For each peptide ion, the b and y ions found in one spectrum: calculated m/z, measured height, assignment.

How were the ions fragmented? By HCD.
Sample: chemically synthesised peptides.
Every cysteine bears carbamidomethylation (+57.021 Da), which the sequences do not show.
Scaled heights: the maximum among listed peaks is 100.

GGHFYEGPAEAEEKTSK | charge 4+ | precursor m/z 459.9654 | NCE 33
147.113 17 y(1)
232.147 2 y(4)++
234.145 12 y(2)
252.109 34 b(3)
296.669 10 y(5)++
335.193 18 y(3)
346.145 4 b(6)++
363.852 100 y(10)+++
374.656 5 b(7)++
382.859 11 y(11)+++
396.709 27 y(7)++
399.178 37 b(4)
423.182 5 b(8)++
461.230 21 y(8)++
463.287 15 y(4)
496.748 76 y(9)++
501.556 2 b(14)+++
535.239 6 b(15)+++
545.275 69 y(10)++
562.241 30 b(5)
573.786 38 y(11)++
592.330 17 y(5)
638.307 3 y(12)++
691.283 13 b(6)
721.373 21 y(6)
748.305 29 b(7)
751.831 2 b(14)++
792.410 41 y(7)
921.452 18 y(8)
992.490 14 y(9)

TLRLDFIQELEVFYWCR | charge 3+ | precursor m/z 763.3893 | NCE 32
175.119 78 y(1)
186.124 9 b(3)++
215.139 24 b(2)
335.150 16 y(2)
371.240 9 b(3)
416.184 10 y(5)++
494.285 13 b(8)++
521.229 37 y(3)
558.806 31 b(9)++
599.351 23 b(5)
684.292 62 y(4)
729.404 9 b(12)++
746.420 55 b(6)
831.361 100 y(5)
859.504 64 b(7)
930.429 51 y(6)
987.562 43 b(8)
1059.472 37 y(7)
1116.605 59 b(9)
1172.556 13 y(8)
1301.598 9 y(9)
1358.731 23 b(11)

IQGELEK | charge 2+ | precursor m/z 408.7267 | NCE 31
147.113 100 y(1)
242.150 25 b(2)
276.155 53 y(2)
389.239 53 y(3)
518.282 27 y(4)
575.304 69 y(5)
703.362 67 y(6)

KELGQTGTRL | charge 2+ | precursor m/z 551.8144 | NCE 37
132.102 1 y(1)
258.145 9 b(2)
288.203 2 y(2)
329.182 1 b(6)++
371.229 8 b(3)
389.251 2 y(3)
428.250 2 b(4)
446.272 10 y(4)
486.267 2 b(9)++
547.320 21 y(5)
556.309 1 b(5)
657.357 2 b(6)
675.378 12 y(6)
714.378 4 b(7)
732.400 98 y(7)
815.426 1 b(8)
845.484 100 y(8)
974.527 72 y(9)

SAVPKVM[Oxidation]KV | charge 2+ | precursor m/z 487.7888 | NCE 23
118.086 1 y(1)
159.076 22 b(2)
246.181 3 y(2)
258.145 33 b(3)
355.198 1 b(4)
359.220 37 y(6)++
393.217 2 y(3)
408.754 25 y(7)++
429.249 2 b(8)++
444.273 2 y(8)++
492.285 2 y(4)
582.361 1 b(6)
620.380 3 y(5)
717.433 100 y(6)
729.396 4 b(7)
816.501 6 y(7)
857.491 1 b(8)

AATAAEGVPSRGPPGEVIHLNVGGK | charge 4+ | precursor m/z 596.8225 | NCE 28
131.081 1 y(3)++
143.081 23 b(2)
147.113 4 y(1)
204.134 2 y(2)
244.129 23 b(3)
261.156 3 y(3)
315.166 8 b(4)
360.224 1 y(4)
362.709 12 y(7)++
386.203 6 b(5)
419.251 7 y(8)++
468.785 5 y(9)++
474.267 4 y(5)
515.246 3 b(6)
539.634 1 y(16)+++
571.985 48 y(17)+++
583.302 2 b(13)++
587.351 10 y(6)
605.008 8 y(18)+++
624.015 52 y(19)+++
658.870 2 y(13)++
660.339 3 b(15)++
667.029 65 y(20)+++
671.336 2 b(8)
687.380 1 y(14)++
690.708 100 y(21)+++
708.711 2 b(22)+++
714.387 40 y(22)+++
724.410 16 y(7)
748.069 29 y(23)+++
808.947 2 y(16)++
837.494 5 y(8)
857.473 64 y(17)++
907.008 3 y(18)++
935.518 17 y(19)++
1000.040 6 y(20)++
1035.558 4 y(21)++

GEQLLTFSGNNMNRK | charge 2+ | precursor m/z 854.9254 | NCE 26
147.113 5 y(1)
315.130 53 b(3)
417.257 8 y(3)
428.214 48 b(4)
541.298 22 b(5)
584.780 12 y(10)++
641.322 10 y(11)++
642.346 9 b(6)
697.864 8 y(12)++
761.893 34 y(13)++
833.405 38 y(7)
920.437 49 y(8)
1067.505 52 y(9)
1168.553 100 y(10)
1281.637 32 y(11)

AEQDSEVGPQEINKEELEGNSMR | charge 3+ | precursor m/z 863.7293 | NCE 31
175.119 32 y(1)
201.087 47 b(2)
329.146 19 b(3)
564.256 57 y(5)
693.298 34 y(6)
806.383 35 y(7)
887.425 36 y(15)++
915.936 100 y(16)++
935.425 50 y(8)
965.470 44 y(17)++
1029.992 16 y(18)++
1064.468 47 y(9)
1073.508 24 y(19)++
1131.021 25 y(20)++
1192.563 19 y(10)
1306.606 52 y(11)
1419.690 13 y(12)

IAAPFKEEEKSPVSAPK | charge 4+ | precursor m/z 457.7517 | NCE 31
147.113 19 y(1)
185.128 32 b(2)
244.166 29 y(2)
251.155 1 y(5)++
256.166 4 b(3)
299.682 16 y(6)++
315.203 4 y(3)
343.198 7 y(7)++
381.873 2 b(10)+++
402.235 16 y(4)
407.245 3 y(8)++
471.766 4 y(9)++
492.596 2 y(13)+++
500.287 9 b(5)
501.303 8 y(5)
505.268 1 b(14)+++
524.947 100 y(14)+++
536.288 2 y(10)++
548.626 33 y(15)+++
572.305 16 y(16)+++
572.306 16 b(10)++
600.809 6 y(11)++
615.822 2 b(11)++
664.856 15 y(12)++
685.388 16 y(7)
738.391 16 y(13)++
786.917 29 y(14)++
813.483 2 y(8)
1200.611 2 y(11)

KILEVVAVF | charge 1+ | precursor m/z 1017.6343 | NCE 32
242.186 6 b(2)
265.155 6 y(2)
355.270 12 b(3)
484.313 39 b(4)
583.381 81 b(5)
682.450 72 b(6)
753.487 100 b(7)
852.555 69 b(8)

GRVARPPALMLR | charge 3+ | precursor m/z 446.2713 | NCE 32
175.119 85 y(1)
214.130 12 b(2)
270.672 46 b(5)++
288.203 13 y(2)
313.198 6 b(3)
319.198 2 b(6)++
350.712 12 y(6)++
384.235 17 b(4)
399.239 37 y(7)++
403.243 11 b(8)++
419.243 29 y(3)
459.785 41 b(9)++
477.289 7 y(8)++
512.808 55 y(9)++
525.305 77 b(10)++
532.328 46 y(4)
540.336 9 b(5)
562.342 100 y(10)++
581.848 27 b(11)++
603.365 36 y(5)
700.417 49 y(6)
797.470 46 y(7)
1049.604 3 b(10)

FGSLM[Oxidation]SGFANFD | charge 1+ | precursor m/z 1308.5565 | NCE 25
395.156 14 y(3)
552.249 41 b(5)
639.281 41 b(6)
696.302 30 b(7)
757.315 51 y(7)
843.371 67 b(8)
904.351 33 y(8)
914.408 87 b(9)
1017.435 22 y(9)
1028.451 78 b(10)
1161.488 13 y(11)
1175.519 100 b(11)

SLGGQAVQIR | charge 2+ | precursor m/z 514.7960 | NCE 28
175.119 5 y(1)
201.123 28 b(2)
258.145 6 b(3)
288.203 5 y(2)
315.166 2 b(4)
357.716 2 y(6)++
386.227 1 y(7)++
414.738 3 y(8)++
416.262 14 y(3)
443.225 2 b(5)
471.280 4 y(9)++
514.262 2 b(6)
515.330 17 y(4)
586.367 31 y(5)
613.330 1 b(7)
714.426 8 y(6)
741.389 1 b(8)
771.447 13 y(7)
828.469 100 y(8)
854.473 1 b(9)

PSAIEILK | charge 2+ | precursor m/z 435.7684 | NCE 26
147.113 31 y(1)
185.092 33 b(2)
256.129 13 b(3)
260.197 18 y(2)
308.207 1 y(5)++
343.726 1 y(6)++
369.213 9 b(4)
373.281 12 y(3)
387.242 1 y(7)++
498.256 22 b(5)
502.324 11 y(4)
611.340 18 b(6)
615.408 13 y(5)
686.445 46 y(6)
724.424 3 b(7)
773.477 100 y(7)